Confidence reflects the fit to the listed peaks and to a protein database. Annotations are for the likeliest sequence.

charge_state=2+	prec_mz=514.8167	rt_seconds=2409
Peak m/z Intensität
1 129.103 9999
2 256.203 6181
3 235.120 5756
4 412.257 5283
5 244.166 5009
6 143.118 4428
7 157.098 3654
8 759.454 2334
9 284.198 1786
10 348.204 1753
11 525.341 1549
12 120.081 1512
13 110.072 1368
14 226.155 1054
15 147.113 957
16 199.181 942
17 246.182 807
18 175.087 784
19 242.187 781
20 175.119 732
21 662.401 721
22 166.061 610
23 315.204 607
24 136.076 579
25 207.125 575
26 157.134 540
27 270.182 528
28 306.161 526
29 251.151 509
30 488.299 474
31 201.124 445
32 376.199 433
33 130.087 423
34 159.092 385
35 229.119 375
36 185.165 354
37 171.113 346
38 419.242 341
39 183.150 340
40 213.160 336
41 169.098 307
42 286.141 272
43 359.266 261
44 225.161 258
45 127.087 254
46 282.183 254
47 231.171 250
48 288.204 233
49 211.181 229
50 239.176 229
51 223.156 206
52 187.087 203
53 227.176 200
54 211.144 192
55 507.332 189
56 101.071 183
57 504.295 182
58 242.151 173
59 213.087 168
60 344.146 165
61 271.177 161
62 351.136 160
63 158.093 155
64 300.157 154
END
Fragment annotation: imm. H 110.07 | a1 129.10 | y1-17 130.09 | y1 147.11 | b1 157.10 | int PA 169.10 | int IP-28 183.15 | int PH-28 207.13 | int IP 211.14 | int HL-28 223.16 | y2-18 226.16 | int PH 235.12 | a2 242.19 | y2 244.17 | int HL 251.15 | b2 270.18 | int LPA 282.18 | y3 315.20 | int IPH 348.20 | y4 412.26 | int HLPA 419.24 | b4 504.30 | y5 525.34 | y6 662.40 | y7 759.45
Candidates, best first:
  [Carbamyl]-IIPHLPAPK	0.99
Mods: carbamylation on the N-terminus | Chemical formula: C49H81N13O11 | Precursor mass error: +1.0 ppm | Share of listed intensity explained: 63% | Backbone bonds with an ion: 8 of 8 | Order not fixed by the main ion series: none

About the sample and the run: Origin (species): Homo sapiens. Experimental condition: clinical group: histologically normal; time: adult; material: monocytes; extract: basic reversed-phase peptide fractionation; method: basic reversed-phase fractionation, LTQ Orbitrap Velos; fraction: 14. Digestion: trypsin. Fragmentation type: HCD.